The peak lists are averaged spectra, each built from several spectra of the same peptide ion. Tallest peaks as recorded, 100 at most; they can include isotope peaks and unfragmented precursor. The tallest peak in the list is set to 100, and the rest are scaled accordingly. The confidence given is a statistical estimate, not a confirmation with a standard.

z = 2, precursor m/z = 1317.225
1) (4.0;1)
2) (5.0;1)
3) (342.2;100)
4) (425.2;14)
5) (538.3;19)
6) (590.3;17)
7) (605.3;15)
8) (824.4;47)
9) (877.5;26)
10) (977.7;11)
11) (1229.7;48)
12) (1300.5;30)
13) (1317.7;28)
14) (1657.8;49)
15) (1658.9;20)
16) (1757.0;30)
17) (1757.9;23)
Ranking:
  ILDLPILVVLDEAYIEFSSLQSR - 0.90
Modified residues: none
Molecular formula: C122H197N27O37
Intensity explained: 82%
Stretches of unproven order: I1-D3, L4-V8, L10-E12, Y14-E16, F17-S18, S19-R23
Peak assignments:
590.3,y5
824.4,y7
1229.7,y10
1300.5,y11
1657.8,y14
1757.0,y15
342.2,b3
877.5,b8
1658.9,y14 M+1
1757.9,y15 M+1

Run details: The sample was prepared from Zea mays. Tandem mass spectra were obtained by HCD. Fragment masses are of low resolution, good to about 0.5 m/z.